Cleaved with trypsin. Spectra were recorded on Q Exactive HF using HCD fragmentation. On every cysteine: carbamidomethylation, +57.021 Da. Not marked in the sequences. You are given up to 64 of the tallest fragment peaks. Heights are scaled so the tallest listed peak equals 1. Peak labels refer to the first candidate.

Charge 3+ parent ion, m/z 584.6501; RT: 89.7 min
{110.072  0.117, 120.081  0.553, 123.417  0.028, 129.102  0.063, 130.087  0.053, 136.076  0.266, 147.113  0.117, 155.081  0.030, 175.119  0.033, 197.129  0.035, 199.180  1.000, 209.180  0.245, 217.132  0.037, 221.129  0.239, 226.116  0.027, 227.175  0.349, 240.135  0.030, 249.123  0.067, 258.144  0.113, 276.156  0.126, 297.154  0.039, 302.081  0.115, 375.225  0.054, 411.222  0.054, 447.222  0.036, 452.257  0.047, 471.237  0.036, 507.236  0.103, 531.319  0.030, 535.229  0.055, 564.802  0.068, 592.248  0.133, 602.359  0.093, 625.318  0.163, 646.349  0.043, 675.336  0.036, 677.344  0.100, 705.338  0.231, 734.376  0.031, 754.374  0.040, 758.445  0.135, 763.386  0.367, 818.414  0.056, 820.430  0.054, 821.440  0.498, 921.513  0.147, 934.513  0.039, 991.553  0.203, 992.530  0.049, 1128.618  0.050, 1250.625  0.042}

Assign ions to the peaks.
y1+ (147.113) | y2+ (276.156) | y3+ (375.225) | y5+ (625.318) | y7+ (821.440) | y7++ (411.222) | y8+ (934.513) | y9+ (991.553) | y10+ (1128.618) | y10++ (564.802) | y11++ (646.349) | y13++ (763.386) | b2+ (227.175) | b7+ (818.414) | y1-H2O+ (129.102) | y1-NH3+ (130.087) | y2-H2O+ (258.144) | y13-H2O++ (754.374) | a2+ (199.180) | internal-PV (197.129) | internal-PVSY (447.222) | internal-YHGI (471.237) | internal-FSYH (535.229) | internal-PVSYVE (675.336) | imm. H (110.072) | imm. F (120.081) | imm. Y (136.076)

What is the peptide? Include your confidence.
LLFSYHGIPVSYVEK
How sure: 99%

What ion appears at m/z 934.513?
The m/z 934.513 peak is y8+, meaning the last 8 residues (IPVSYVEK), charge 1+.

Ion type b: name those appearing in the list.
b2 and b7.

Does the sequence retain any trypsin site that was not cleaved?
None.